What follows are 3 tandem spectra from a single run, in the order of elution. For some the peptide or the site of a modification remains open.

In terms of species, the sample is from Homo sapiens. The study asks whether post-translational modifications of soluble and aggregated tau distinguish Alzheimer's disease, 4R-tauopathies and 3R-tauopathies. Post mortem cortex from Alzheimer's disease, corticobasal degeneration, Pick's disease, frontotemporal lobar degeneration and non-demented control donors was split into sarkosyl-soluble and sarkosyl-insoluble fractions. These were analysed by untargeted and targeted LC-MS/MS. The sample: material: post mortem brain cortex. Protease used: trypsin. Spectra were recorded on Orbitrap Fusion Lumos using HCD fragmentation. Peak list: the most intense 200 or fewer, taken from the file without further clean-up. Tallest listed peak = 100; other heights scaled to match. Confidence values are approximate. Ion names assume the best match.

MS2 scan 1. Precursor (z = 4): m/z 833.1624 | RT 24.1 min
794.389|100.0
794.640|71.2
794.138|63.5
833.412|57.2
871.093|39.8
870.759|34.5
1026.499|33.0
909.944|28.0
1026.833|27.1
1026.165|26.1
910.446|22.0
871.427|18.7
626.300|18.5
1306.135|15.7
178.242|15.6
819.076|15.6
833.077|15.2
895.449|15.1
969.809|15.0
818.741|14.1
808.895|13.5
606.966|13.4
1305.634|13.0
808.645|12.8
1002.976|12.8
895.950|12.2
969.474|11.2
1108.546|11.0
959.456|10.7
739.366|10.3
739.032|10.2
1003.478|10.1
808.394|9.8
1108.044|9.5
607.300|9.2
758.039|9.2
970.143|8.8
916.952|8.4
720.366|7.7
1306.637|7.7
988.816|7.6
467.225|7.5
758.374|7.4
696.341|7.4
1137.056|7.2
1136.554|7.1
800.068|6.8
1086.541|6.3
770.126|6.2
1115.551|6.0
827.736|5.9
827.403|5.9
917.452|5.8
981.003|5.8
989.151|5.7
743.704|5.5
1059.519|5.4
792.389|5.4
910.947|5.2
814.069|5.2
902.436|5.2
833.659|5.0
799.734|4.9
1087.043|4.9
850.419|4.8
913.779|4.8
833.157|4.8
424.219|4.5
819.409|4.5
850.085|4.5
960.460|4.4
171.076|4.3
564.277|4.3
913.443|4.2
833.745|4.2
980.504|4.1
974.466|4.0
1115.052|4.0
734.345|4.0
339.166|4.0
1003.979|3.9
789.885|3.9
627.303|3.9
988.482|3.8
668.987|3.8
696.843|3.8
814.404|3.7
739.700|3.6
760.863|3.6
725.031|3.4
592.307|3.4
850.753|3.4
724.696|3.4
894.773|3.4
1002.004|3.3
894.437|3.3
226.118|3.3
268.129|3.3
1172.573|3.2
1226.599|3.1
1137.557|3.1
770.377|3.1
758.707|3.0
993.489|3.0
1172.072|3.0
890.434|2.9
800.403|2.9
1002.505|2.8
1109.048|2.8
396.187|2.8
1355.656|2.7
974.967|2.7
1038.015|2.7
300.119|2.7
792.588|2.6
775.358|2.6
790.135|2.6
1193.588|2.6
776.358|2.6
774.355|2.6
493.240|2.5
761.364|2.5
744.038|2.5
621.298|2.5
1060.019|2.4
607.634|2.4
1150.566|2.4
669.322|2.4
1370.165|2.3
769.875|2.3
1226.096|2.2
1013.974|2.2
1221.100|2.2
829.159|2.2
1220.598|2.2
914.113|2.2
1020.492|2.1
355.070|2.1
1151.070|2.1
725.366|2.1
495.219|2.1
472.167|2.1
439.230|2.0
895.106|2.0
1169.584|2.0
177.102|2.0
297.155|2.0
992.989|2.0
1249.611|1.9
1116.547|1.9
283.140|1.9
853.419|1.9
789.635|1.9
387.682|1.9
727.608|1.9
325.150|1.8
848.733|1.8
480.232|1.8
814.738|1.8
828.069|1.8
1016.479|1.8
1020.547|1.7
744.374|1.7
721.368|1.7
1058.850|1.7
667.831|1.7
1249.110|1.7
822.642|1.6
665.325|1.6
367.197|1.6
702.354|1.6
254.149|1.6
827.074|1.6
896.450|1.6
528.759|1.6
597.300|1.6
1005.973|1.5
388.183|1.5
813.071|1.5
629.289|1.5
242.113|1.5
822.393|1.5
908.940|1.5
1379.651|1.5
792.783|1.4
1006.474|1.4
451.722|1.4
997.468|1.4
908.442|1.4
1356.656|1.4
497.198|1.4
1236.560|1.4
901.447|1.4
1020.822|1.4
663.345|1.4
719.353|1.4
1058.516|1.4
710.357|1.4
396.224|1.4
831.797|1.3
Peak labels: 226.118 (internal-GPA); 242.113 (internal-GAP[Oxidation]); 254.149 (b3); 268.129 (internal-GPP[Oxidation]); 283.140 (internal-GPAG); 297.155 (internal-PAGA); 300.119 (internal-GEP[Oxidation]); 325.150 (internal-GPP[Oxidation]G); 339.166 (internal-P[Oxidation]GPA); 367.197 (b4); 396.187 (internal-P[Oxidation]GPAG); 396.224 (a5); 424.219 (b5); 467.225 (internal-P[Oxidation]GPAGA); 493.240 (internal-PP[Oxidation]GPAG); 592.307 (b7); 606.966 (y18(3+)); 607.300 (y18(3+) 13C); 607.634 (y18(3+) 13C2); 626.300 (y6); 627.303 (y6 13C); 667.831 (y13(2+)); 668.987 (y20(3+)); 669.322 (y20(3+) 13C); 696.341 (y14(2+)); 696.843 (y14(2+) 13C); 702.354 (b9-18); 720.366 (b9); 721.368 (b9 13C); 739.032 (y22(3+)); 739.366 (y22(3+) 13C); 739.700 (y22(3+) 13C2); 758.039 (y23(3+)); 758.374 (y23(3+) 13C); 758.707 (y23(3+) 13C2); 760.863 (y15(2+)); 761.364 (y15(2+) 13C); 769.875 (y33(4+)); 770.126 (y33(4+) 13C); 770.377 (y33(4+) 13C2); 794.138 (y34(4+)); 794.389 (y34(4+) 13C); 794.640 (y34(4+) 13C2); 808.394 (y35(4+)); 808.645 (y35(4+) 13C); 808.895 (y35(4+) 13C2); 814.069 (y25(3+)); 814.404 (y25(3+) 13C); 814.738 (y25(3+) 13C2); 833.157 (prec(4+)); 853.419 (y17(2+)); 870.759 (y27(3+)); 871.093 (y27(3+) 13C); 871.427 (y27(3+) 13C2); 890.434 (b11); 894.437 (y28(3+)); 894.773 (y28(3+) 13C); 895.106 (y28(3+) 13C2); 909.944 (y18(2+)); 910.446 (y18(2+) 13C); 910.947 (y18(2+) 13C2); 913.443 (y29(3+)); 913.779 (y29(3+) 13C); 914.113 (y29(3+) 13C2); 969.474 (y31(3+)); 969.809 (y31(3+) 13C); 970.143 (y31(3+) 13C2); 974.466 (y19(2+)); 974.967 (y19(2+) 13C); 988.482 (y32(3+)); 988.816 (y32(3+) 13C); 989.151 (y32(3+) 13C2); 1002.976 (y20(2+)); 1003.478 (y20(2+) 13C); 1003.979 (y20(2+) 13C2); 1026.165 (y33(3+)); 1026.499 (y33(3+) 13C); 1026.833 (y33(3+) 13C2); 1038.015 (b24-18(2+)); 1058.516 (b13); 1059.519 (y21(2+)); 1060.019 (y21(2+) 13C); 1108.044 (y22(2+)); 1108.546 (y22(2+) 13C); 1109.048 (y22(2+) 13C2); 1115.551 (b14); 1116.547 (b14 13C); 1136.554 (y23(2+)); 1137.056 (y23(2+) 13C); 1137.557 (y23(2+) 13C2); 1172.072 (y24(2+)); 1172.573 (y24(2+) 13C); 1220.598 (y25(2+)); 1221.100 (y25(2+) 13C); 1249.110 (y26(2+)); 1249.611 (y26(2+) 13C); 1305.634 (y27(2+)); 1306.135 (y27(2+) 13C); 1306.637 (y27(2+) 13C2)
Leading candidate: VGPP[Oxidation]GPAGAP[Oxidation]GPAGPLGEP[Oxidation]GKEGPP[Oxidation]GLRGDP[Oxidation]GSHGR
How sure: 0.70
Observed mass: 3328.620 Da

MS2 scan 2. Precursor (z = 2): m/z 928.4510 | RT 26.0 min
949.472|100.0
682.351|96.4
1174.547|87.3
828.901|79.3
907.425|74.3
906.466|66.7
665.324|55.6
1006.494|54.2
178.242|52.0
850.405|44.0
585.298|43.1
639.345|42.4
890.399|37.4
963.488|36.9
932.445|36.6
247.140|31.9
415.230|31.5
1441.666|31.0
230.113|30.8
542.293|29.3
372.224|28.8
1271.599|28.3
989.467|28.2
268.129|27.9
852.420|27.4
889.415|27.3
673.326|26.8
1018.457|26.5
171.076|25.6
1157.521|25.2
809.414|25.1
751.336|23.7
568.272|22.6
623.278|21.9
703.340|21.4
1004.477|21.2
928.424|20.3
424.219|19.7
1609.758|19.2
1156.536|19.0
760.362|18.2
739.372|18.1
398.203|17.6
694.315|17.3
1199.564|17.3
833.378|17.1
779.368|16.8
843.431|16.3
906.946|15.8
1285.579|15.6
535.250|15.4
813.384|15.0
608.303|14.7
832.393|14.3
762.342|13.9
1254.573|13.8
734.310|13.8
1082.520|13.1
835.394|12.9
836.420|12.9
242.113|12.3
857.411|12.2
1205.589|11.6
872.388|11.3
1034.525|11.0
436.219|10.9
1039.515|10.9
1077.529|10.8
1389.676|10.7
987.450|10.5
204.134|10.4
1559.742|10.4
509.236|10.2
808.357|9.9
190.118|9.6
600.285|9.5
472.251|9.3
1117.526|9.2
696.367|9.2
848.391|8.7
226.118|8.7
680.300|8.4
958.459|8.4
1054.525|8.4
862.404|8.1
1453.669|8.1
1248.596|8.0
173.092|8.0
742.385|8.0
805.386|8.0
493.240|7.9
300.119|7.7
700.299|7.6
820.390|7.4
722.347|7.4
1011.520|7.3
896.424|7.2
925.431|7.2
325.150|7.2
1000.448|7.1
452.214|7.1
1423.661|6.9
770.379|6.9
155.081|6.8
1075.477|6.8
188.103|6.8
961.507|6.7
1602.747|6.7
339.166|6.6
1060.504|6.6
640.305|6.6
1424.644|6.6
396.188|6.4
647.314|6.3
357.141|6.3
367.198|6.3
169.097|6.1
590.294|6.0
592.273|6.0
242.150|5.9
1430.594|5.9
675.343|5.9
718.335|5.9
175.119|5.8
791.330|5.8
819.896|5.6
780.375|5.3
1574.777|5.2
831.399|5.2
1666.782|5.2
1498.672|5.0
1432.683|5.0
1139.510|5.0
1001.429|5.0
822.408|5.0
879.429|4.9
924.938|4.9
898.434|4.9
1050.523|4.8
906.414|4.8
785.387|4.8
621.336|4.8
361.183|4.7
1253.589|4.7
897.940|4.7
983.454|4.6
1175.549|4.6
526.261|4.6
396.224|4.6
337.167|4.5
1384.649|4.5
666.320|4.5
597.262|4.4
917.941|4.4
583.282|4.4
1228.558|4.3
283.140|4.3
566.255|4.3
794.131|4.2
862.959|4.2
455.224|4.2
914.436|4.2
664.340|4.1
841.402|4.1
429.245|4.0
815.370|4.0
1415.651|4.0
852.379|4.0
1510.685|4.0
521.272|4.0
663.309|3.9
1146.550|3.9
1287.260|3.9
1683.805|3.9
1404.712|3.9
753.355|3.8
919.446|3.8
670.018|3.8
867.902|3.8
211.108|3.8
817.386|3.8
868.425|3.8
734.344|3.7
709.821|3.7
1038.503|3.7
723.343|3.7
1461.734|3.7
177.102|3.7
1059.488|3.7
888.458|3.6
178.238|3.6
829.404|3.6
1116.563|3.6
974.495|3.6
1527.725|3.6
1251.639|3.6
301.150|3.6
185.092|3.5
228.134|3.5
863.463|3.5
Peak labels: 204.134 (y2); 367.198 (b4); 396.224 (a5); 424.219 (b5); 493.240 (b6-18); 542.293 (y6); 621.336 (y7-18); 639.345 (y7); 673.326 (y15(2+)); 696.367 (y8); 809.414 (y9); 841.402 (y19-18(2+)); 850.405 (y19(2+)); 888.458 (y10-18); 906.466 (y10); 919.446 (prec-18(2+)); 963.488 (y11); 1415.651 (y16-17); 1432.683 (y16); 1602.747 (y18)
Leading candidate: VGPP[Oxidation]GSNGNPGPP[Oxidation]GPPGPSGK
How sure: 0.65
Observed mass: 1854.887 Da

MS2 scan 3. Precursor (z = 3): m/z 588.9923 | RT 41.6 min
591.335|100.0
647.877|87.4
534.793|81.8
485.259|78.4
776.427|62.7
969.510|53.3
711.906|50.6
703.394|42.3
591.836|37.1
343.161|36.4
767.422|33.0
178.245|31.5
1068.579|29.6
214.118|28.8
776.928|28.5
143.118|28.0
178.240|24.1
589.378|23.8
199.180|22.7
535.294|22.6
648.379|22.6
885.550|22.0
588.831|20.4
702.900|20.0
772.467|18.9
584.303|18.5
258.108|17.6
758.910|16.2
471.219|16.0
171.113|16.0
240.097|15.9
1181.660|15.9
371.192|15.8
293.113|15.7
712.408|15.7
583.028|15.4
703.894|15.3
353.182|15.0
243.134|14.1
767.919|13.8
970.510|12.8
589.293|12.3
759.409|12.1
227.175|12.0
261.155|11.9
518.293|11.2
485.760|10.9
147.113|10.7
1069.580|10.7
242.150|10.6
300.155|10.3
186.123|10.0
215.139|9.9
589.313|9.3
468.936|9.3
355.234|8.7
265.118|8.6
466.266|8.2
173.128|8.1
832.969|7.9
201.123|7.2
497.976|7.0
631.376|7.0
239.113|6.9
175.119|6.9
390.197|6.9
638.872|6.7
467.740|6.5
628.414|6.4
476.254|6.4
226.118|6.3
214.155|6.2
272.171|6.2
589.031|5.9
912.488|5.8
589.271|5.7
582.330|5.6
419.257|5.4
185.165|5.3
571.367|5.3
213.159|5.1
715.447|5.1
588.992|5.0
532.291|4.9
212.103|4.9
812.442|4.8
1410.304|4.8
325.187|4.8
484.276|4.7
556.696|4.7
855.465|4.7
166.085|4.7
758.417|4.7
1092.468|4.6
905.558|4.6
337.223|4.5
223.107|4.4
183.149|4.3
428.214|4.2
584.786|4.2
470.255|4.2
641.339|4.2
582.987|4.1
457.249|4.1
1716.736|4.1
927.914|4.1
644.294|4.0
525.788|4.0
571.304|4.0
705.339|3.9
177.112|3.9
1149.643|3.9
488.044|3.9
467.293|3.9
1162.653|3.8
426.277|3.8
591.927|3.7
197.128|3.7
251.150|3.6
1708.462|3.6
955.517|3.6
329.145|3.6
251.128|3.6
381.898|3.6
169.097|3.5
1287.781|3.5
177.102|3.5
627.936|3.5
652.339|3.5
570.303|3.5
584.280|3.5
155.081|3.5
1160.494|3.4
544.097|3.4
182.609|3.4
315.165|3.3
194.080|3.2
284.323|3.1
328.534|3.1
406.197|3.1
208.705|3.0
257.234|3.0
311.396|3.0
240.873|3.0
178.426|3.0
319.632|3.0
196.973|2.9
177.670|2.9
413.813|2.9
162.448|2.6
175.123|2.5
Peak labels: 147.113 (y1); 185.165 (internal-LV-28); 186.123 (a2); 199.180 (internal-LL-28); 213.159 (internal-LV); 214.118 (b2); 214.155 (internal-QL-28); 215.139 (internal-LE-28); 227.175 (internal-LL); 240.097 (internal-EQ-18); 242.150 (internal-QL); 243.134 (internal-LE); 251.150 (internal-HL); 258.108 (internal-EQ); 261.155 (y2); 315.165 (a3); 343.161 (b3); 353.182 (internal-LEQ-18); 355.234 (internal-QLL); 371.192 (internal-LEQ); 390.197 (y3); 471.219 (b4); 476.254 (y9-18(2+)); 484.276 (internal-LEQL); 485.259 (y9(2+)); 485.760 (y9(2+) 13C); 518.293 (y4); 525.788 (y10-18(2+)); 534.793 (y10(2+)); 535.294 (y10(2+) 13C); 582.330 (y11-18(2+)); 582.987 (prec-18(3+)); 584.303 (b5); 588.992 (prec(3+)); 591.335 (y11(2+)); 591.836 (y11(2+) 13C); 631.376 (y5); 638.872 (y12-18(2+)); 647.877 (y12(2+)); 648.379 (y12(2+) 13C); 702.900 (y13-18(2+)); 703.394 (y13-17(2+)); 703.894 (y13-17(2+) 13C); 711.906 (y13(2+)); 712.408 (y13(2+) 13C); 767.422 (y14-18(2+)); 767.919 (y14-18(2+) 13C); 776.427 (y14(2+)); 776.928 (y14(2+) 13C); 832.969 (y15(2+)); 855.465 (y7); 912.488 (y8); 969.510 (y9); 970.510 (y9 13C); 1068.579 (y10); 1069.580 (y10 13C); 1181.660 (y11)
Leading candidate: [Carbamyl]-GLEQLLVGGSHLKENK
How sure: 0.90
Formula: C76H129N23O25
Explained intensity: 66%
Observed mass: 1763.955 Da